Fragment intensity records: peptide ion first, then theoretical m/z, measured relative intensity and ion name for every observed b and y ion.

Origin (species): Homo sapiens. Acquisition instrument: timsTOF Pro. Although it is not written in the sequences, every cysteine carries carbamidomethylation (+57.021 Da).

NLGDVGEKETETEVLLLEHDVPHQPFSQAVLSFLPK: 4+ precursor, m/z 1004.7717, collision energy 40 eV
- 244.166 (4516) = y2
- 400.183 (9999) = b4
- 499.251 (3952) = b5
- 504.318 (3144) = y4
- 556.273 (5082) = b6
- 591.350 (5644) = y5
- 637.299 (3386) = b12(2+)
- 667.379 (5483) = y12(2+)
- 685.315 (3305) = b7
- 701.820 (6694) = b13(2+)
- 704.434 (3225) = y6
- 731.409 (4113) = y13(2+)
- 751.354 (6694) = b14(2+)
- 803.503 (6049) = y7
- 807.896 (4436) = b15(2+)
- 813.410 (5644) = b8
- 848.464 (4838) = y15(2+)
- 864.439 (7499) = b16(2+)
- 874.540 (1693) = y8
- 1002.598 (7255) = y9
- 1024.042 (3225) = y18(2+)
- 1054.031 (5161) = b19(2+)
- 1088.563 (4597) = y19(2+)
- 1089.630 (887) = y10
- 1111.545 (8466) = b20(2+)
- 1145.105 (3872) = y20(2+)
- 1161.079 (2258) = b21(2+)
- 1172.543 (1774) = b11
- 1201.647 (4436) = y21(2+)
- 1236.699 (1854) = y11
- 1278.135 (5966) = b23(2+)
- 1333.751 (968) = y12
- 1342.164 (5483) = b24(2+)
- 1402.633 (1129) = b13
- 1537.813 (4677) = y27(2+)
- 1695.922 (1693) = y15

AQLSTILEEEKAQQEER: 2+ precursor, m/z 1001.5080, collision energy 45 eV
- 304.162 (7524) = y2
- 313.187 (9999) = b3
- 561.263 (6186) = y4
- 614.351 (5053) = b6
- 689.321 (4433) = y5
- 727.435 (5566) = b7
- 760.358 (4123) = y6
- 888.453 (2370) = y7
- 1017.496 (6391) = y8
- 1114.563 (5463) = b10
- 1146.539 (2268) = y9
- 1275.581 (5156) = y10

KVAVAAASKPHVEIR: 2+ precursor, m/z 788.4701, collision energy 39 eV
- 288.203 (4494) = y2
- 299.208 (2110) = b3
- 398.276 (4770) = b4
- 469.313 (8163) = b5
- 516.314 (917) = y4
- 540.350 (3669) = b6
- 611.388 (9999) = b7
- 698.420 (3579) = b8
- 750.426 (9447) = y6
- 826.515 (6606) = b9
- 878.521 (4770) = y7
- 965.553 (4677) = y8
- 1036.590 (5322) = y9
- 1107.627 (1835) = y10
- 1178.664 (2661) = y11
- 1277.732 (3945) = y12
- 1288.737 (3486) = b13
- 1348.770 (3669) = y13

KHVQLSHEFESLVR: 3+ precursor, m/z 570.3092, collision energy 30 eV
- 247.148 (1180) = b4(2+)
- 266.161 (1885) = b2
- 274.187 (878) = y2
- 303.690 (1122) = b5(2+)
- 347.206 (906) = b6(2+)
- 365.230 (1108) = b3
- 375.711 (1022) = y6(2+)
- 387.271 (1626) = y3
- 415.735 (2863) = b7(2+)
- 440.232 (158) = y7(2+)
- 474.303 (4345) = y4
- 480.257 (2531) = b8(2+)
- 493.288 (1669) = b4
- 508.762 (3769) = y8(2+)
- 552.278 (2878) = y9(2+)
- 553.791 (1827) = b9(2+)
- 603.346 (5253) = y5
- 606.372 (748) = b5
- 608.820 (2389) = y10(2+)
- 618.312 (1036) = b10(2+)
- 661.828 (1655) = b11(2+)
- 672.849 (2605) = y11(2+)
- 693.404 (2215) = b6
- 718.370 (1050) = b12(2+)
- 722.383 (7826) = y12(2+)
- 750.414 (9999) = y6
- 790.913 (4848) = y13(2+)
- 830.463 (1942) = b7
- 879.457 (6674) = y7
- 959.506 (1323) = b8
- 1016.516 (1655) = y8
- 1103.548 (1655) = y9
- 1106.574 (964) = b9
- 1216.632 (1352) = y10
- 1344.691 (144) = y11

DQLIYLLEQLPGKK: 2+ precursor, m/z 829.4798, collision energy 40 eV
- 244.093 (9003) = b2
- 275.208 (1582) = y2
- 332.229 (1174) = y3
- 357.177 (9999) = b3
- 429.282 (7499) = y4
- 470.261 (4082) = b4
- 542.366 (1734) = y5
- 633.324 (2986) = b5
- 670.425 (1887) = y6
- 746.408 (255) = b6
- 799.467 (3034) = y7
- 859.492 (842) = b7
- 912.551 (2754) = y8
- 988.535 (1250) = b8
- 1025.635 (1377) = y9
- 1116.594 (1990) = b9
- 1188.699 (4668) = y10
- 1229.678 (1046) = b10
- 1301.783 (1174) = y11
- 1414.867 (638) = y12

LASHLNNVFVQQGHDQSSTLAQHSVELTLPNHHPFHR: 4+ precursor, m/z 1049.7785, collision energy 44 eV
- 312.178 (3601) = y2
- 409.219 (3601) = b4
- 521.260 (4699) = y8(2+)
- 522.303 (5698) = b5
- 556.299 (5497) = y4
- 577.802 (7201) = y9(2+)
- 693.358 (1100) = y5
- 749.389 (4199) = y12(2+)
- 750.389 (3999) = b7
- 773.400 (7201) = b14(2+)
- 849.458 (5097) = b8
- 944.460 (9999) = y7
- 981.974 (7201) = b18(2+)
- 996.526 (5297) = b9
- 1041.513 (9398) = y8
- 1067.059 (5400) = y18(2+)
- 1124.559 (4599) = b21(2+)
- 1161.099 (2700) = y20(2+)
- 1204.615 (6098) = y21(2+)
- 1223.653 (5497) = b11
- 1326.157 (5698) = y23(2+)
- 1394.687 (2199) = y24(2+)

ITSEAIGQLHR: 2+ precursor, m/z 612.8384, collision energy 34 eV
- 215.139 (2036) = b2
- 312.178 (2551) = y2
- 425.262 (1247) = y3
- 431.214 (1211) = b4
- 502.251 (1119) = b5
- 553.320 (2422) = y4
- 610.342 (9999) = y5
- 615.335 (1119) = b6
- 672.356 (715) = b7
- 723.426 (6220) = y6
- 794.463 (5649) = y7
- 800.415 (495) = b8
- 923.506 (2551) = y8
- 1010.538 (3100) = y9
- 1111.585 (1743) = y10

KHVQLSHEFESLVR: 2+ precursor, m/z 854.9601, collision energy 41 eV
- 266.161 (4284) = b2
- 274.187 (5610) = y2
- 365.230 (3979) = b3
- 387.271 (8671) = y3
- 474.303 (9999) = y4
- 493.288 (4794) = b4
- 603.346 (4592) = y5
- 606.372 (5507) = b5
- 693.404 (8568) = b6
- 750.414 (6122) = y6
- 830.463 (3674) = b7
- 879.457 (1224) = y7
- 959.506 (2551) = b8
- 1016.516 (9081) = y8
- 1103.548 (2041) = y9
- 1216.632 (1020) = y10
- 1344.691 (5712) = y11
- 1435.733 (5712) = b12
- 1443.759 (1122) = y12

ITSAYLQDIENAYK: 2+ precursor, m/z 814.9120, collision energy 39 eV
- 215.139 (5317) = b2
- 302.171 (1908) = b3
- 310.176 (9594) = y2
- 373.208 (3584) = b4
- 381.213 (7743) = y3
- 495.256 (5839) = y4
- 536.271 (8495) = b5
- 624.299 (8090) = y5
- 649.356 (4218) = b6
- 737.383 (6938) = y6
- 777.414 (3816) = b7
- 852.410 (5781) = y7
- 892.441 (1503) = b8
- 980.468 (9999) = y8
- 1005.525 (3930) = b9
- 1093.552 (8554) = y9
- 1256.616 (3930) = y10
- 1319.648 (1503) = b12
- 1327.653 (1676) = y11
- 1414.685 (4104) = y12
- 1515.733 (3989) = y13

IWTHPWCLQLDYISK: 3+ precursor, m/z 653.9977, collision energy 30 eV
- 300.171 (2685) = b2
- 347.229 (4721) = y3
- 491.224 (5092) = b7(2+)
- 510.292 (3425) = y4
- 538.277 (9999) = b4
- 547.766 (2778) = b8(2+)
- 570.292 (2964) = y9(2+)
- 625.319 (1019) = y5
- 711.858 (7221) = y11(2+)
- 738.403 (5185) = y6
- 780.387 (6757) = y12(2+)
- 821.409 (926) = b6
- 830.911 (4167) = y13(2+)
- 866.462 (4074) = y7
- 923.951 (3889) = y14(2+)
- 979.546 (4074) = y8
- 981.440 (926) = b7
- 1094.524 (5278) = b8
- 1139.577 (2130) = y9

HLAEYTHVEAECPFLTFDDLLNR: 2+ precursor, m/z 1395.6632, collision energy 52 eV
- 451.230 (9999) = b4
- 515.330 (6923) = y4
- 614.293 (4614) = b5
- 630.357 (8715) = y5
- 892.452 (5126) = y7
- 951.468 (8334) = b8
- 993.500 (4357) = y8
- 1510.736 (3205) = y12

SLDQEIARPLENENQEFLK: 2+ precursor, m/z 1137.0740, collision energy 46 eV
- 260.197 (7616) = y2
- 407.265 (5239) = y3
- 444.209 (5000) = b4
- 536.308 (4167) = y4
- 573.251 (6904) = b5
- 686.336 (9999) = b6
- 757.373 (3095) = b7
- 778.409 (3691) = y6
- 913.474 (2739) = b8
- 1021.495 (4643) = y8
- 1150.537 (7978) = y9
- 1495.739 (3215) = b13

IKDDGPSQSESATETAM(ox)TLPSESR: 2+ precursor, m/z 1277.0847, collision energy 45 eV
- 472.240 (9999) = b4
- 575.278 (6288) = y5
- 688.362 (8388) = y6
- 713.346 (2419) = b7
- 789.410 (1612) = y7
- 1057.480 (6288) = b10
- 1409.658 (4355) = y13